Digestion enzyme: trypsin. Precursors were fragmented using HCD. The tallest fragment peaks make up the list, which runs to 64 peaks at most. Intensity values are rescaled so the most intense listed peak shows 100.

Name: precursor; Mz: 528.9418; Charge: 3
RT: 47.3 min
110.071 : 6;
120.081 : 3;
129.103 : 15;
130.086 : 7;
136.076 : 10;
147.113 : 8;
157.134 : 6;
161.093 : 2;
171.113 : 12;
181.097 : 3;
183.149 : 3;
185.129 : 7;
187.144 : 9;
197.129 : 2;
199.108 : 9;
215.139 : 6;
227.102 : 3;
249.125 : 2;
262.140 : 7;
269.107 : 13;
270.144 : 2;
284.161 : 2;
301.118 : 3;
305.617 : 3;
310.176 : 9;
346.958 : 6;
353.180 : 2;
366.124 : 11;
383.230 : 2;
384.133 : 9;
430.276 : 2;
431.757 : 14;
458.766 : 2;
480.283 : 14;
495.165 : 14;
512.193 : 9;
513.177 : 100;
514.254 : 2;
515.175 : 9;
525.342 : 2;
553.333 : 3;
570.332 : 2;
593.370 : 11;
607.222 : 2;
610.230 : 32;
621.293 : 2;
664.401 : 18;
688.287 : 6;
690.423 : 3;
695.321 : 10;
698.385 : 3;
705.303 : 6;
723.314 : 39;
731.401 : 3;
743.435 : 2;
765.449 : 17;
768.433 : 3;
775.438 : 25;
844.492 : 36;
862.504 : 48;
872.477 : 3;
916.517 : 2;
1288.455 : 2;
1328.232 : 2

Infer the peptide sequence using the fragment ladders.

Precursor m/z 528.9418 at 3+ works out to 1583.804 Da neutral mass.

y ions, from the C-terminus, starting at water plus a proton (19.018):
y1 147.113: +128.095 = K
y2 310.176: +163.063 = Y
y4 480.283: +170.107 = possibly A + V, or G + L/I (order not shown)
y5 593.370: +113.087 = L/I
y6 664.401: +71.031 = A
y7 765.449: +101.048 = T
y8 862.504: +97.055 = P
Remainder from the last y ion to MH+: 722.31 = a stretch that the mass alone does not identify

b-ion ladder, read starting at the N-terminus, from a single proton (1.007):
b2 269.107: +268.100 = possibly H + M (order not shown)
b3 384.133: +115.026 = D
b4 513.177: +129.044 = tentatively E
b5 610.230: +97.053 = P
b6 723.314: +113.084 = L/I

The steps fix [gap 268.100]D[gap 129.044]PLPTAL[gap 170.107]YK, where a mass stands for residues that they leave open. Any L could be I.

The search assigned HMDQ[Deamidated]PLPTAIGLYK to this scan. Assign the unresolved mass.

- HM: calculated 268.099, observed 268.100
- Q[Deamidated]: calculated 129.043, observed 129.044
- GL: calculated 170.106, observed 170.107
Total: 1583.802 Da calculated, 1583.804 Da from the precursor.

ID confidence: 99%
Annotation:
147.113  y1+
310.176  y2+
480.283  y4+
593.370  y5+
664.401  y6+
765.449  y7+
383.230  y7++
862.504  y8+
431.757  y8++
269.107  b2+
384.133  b3+
513.177  b4+
610.230  b5+
305.617  b5++
723.314  b6+
129.103  y1-H2O+
130.086  y1-NH3+
844.492  y8-H2O+
366.124  b3-H2O+
495.165  b4-H2O+
705.303  b6-H2O+
695.321  a6+
157.134  internal-AI-CO
171.113  internal-IG
181.097  internal-PT-H2O
185.129  internal-AI
199.108  internal-PT
227.102  internal-Q[Deamidated]P
270.144  internal-PTA
553.333  internal-PTAIGL
110.071  H immonium
136.076  Y immonium